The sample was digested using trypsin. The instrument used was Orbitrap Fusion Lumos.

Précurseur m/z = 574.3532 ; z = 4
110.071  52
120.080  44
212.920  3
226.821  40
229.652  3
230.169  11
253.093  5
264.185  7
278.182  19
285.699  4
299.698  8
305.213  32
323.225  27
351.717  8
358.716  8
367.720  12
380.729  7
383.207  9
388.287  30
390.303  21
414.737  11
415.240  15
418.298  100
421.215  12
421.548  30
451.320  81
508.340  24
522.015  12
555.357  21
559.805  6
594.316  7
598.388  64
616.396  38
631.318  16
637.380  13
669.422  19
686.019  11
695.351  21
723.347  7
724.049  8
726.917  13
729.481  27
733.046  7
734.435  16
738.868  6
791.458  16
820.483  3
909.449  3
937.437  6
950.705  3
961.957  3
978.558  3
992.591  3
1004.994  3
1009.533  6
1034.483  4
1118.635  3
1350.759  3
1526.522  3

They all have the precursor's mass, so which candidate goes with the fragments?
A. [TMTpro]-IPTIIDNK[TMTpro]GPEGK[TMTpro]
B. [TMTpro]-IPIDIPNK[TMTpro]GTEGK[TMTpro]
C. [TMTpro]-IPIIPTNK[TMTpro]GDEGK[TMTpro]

Answer: A, [TMTpro]-IPTIIDNK[TMTpro]GPEGK[TMTpro]. Matched ions (b and y): 10 for A, 4 for B and 4 for C.

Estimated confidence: confident
Peak identities:
m/z 418.298: b1
m/z 451.320: y1
m/z 598.388: b3-H2O
m/z 616.396: b3
m/z 305.213: cleaved tag
m/z 729.481: b4
m/z 508.340: y2
m/z 390.303: a1
m/z 734.435: y4
m/z 791.458: y5
m/z 637.380: y3
m/z 726.917: y8²⁺
m/z 367.720: y4²⁺
m/z 358.716: y4-H2O²⁺